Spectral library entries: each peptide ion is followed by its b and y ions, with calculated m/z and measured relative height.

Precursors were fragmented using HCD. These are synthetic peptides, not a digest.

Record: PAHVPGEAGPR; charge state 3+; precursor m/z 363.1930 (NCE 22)
136.589	2	y2 2+
165.100	3	y3 2+
175.119	4	y1
200.619	8	y4 2+
203.116	3	b4 2+
251.642	4	b5 2+
265.140	1	y5 2+
272.172	12	y2
280.153	12	b6 2+
306.156	43	b3
329.193	39	y3
342.177	100	y7 2+
344.674	31	b7 2+
380.193	10	b8 2+
391.711	3	y8 2+
400.230	54	y4
405.224	44	b4
408.704	1	b9 2+
460.241	3	y9 2+
495.759	3	y10 2+
529.273	12	y5
559.299	8	b6
586.294	33	y6
683.347	17	y7
688.341	13	b7

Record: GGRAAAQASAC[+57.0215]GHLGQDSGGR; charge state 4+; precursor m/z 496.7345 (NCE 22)
242.635	8	b6 2+
289.162	2	y3
306.664	32	b7 2+
342.183	35	b8 2+
342.188	35	b4
376.194	7	y4
381.837	3	y11 3+
385.699	14	b9 2+
395.196	1	y8 2+
405.516	9	y12 3+
413.226	8	b5
421.217	3	b10 2+
434.527	19	y13 3+
458.206	13	y14 3+
463.726	2	y9 2+
484.263	21	b6
491.221	11	y5
492.236	86	y10 2+
498.572	1	b16 3+
500.892	5	y15 3+
501.233	3	b11 2+
572.252	47	y11 2+
607.770	67	y12 2+
612.321	22	b7
619.279	2	y6
623.963	2	y19 3+
651.286	100	y13 2+
676.301	7	y7
683.358	17	b8
686.805	81	y14 2+
750.834	3	y15 2+
770.390	2	b9
789.385	3	y8

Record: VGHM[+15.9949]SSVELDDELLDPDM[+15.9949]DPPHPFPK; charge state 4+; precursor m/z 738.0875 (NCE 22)
147.113	1	y1
157.097	1	b2
244.166	6	y2
357.666	3	b7 2+
410.229	11	y7 2+
422.187	14	b8 2+
441.191	2	b4
470.212	3	y12 3+
478.729	12	b9 2+
488.287	7	y4
507.906	2	y13 3+
528.224	2	b5
536.242	21	b10 2+
545.601	6	y14 3+
593.756	23	b11 2+
598.774	2	y10 2+
647.300	100	y11 2+
658.277	61	b12 2+
665.300	4	y17 3+
702.994	6	y18 3+
704.814	86	y12 2+
714.324	10	b7
714.819	43	b13 2+
761.356	89	y13 2+
771.361	12	b14 2+
817.898	33	y14 2+
819.451	26	y7
828.875	21	b15 2+
843.367	22	b8
882.419	11	y15 2+
934.478	4	y8
939.933	13	y16 2+
956.451	8	b9
997.446	16	y17 2+
1053.988	5	y18 2+
1071.478	6	b10
1186.505	3	b11
1293.593	3	y11
1315.547	7	b12

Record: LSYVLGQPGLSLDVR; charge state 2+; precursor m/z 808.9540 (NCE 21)
175.119	2	y1
201.123	1	b2
274.187	8	y2
364.187	11	b3
389.214	3	y3
428.748	1	y8 2+
463.255	28	b4
492.777	1	y9 2+
521.288	1	y10 2+
576.339	20	b5
577.830	2	y11 2+
589.330	9	y5
627.364	5	y12 2+
633.361	6	b6
702.414	1	y6
708.896	8	y13 2+
752.412	1	y14 2+
759.436	3	y7
761.419	34	b7
856.489	100	y8
858.472	1	b8
915.493	1	b9
984.547	10	y9
1028.578	4	b10
1041.569	47	y10
1115.609	1	b11
1154.653	21	y11
1228.694	1	b12
1253.721	3	y12
1343.721	2	b13
1416.785	1	y13
1442.789	1	b14